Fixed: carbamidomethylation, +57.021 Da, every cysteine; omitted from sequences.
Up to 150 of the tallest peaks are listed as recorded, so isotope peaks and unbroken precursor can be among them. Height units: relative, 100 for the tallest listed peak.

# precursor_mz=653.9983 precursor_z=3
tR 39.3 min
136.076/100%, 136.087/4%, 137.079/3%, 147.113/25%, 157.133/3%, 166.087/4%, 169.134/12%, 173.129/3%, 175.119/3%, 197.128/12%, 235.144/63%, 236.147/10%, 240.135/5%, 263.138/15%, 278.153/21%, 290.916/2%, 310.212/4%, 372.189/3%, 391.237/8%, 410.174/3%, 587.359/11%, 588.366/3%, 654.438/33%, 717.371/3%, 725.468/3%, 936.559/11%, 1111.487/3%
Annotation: 136.076: Imm-Y; 137.079: Imm-Y iso1; 147.113: y1; 169.134: PV-CO internal; 197.128: PV internal; 235.144: a2; 236.147: a2 iso1; 263.138: b2; 278.153: y2; 310.212: IPV internal; 391.237: y3; 410.174: b3; 587.359: y5; 588.366: y5 iso1
Putative peptide: YVM[Oxidation]NDVDRHGGIPVIMK
Probability correct: 0.45
Close rivals: YVM[Oxidation]NDVDRHGGIPVLMK [0.45]
Mass alone cannot separate the I and L versions.

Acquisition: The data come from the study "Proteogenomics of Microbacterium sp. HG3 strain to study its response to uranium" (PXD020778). The sample is from Microbacterium sp. Conditions of this sample: strain: HG3. The proteins were cleaved with trypsin. Which instrument? Q Exactive HF.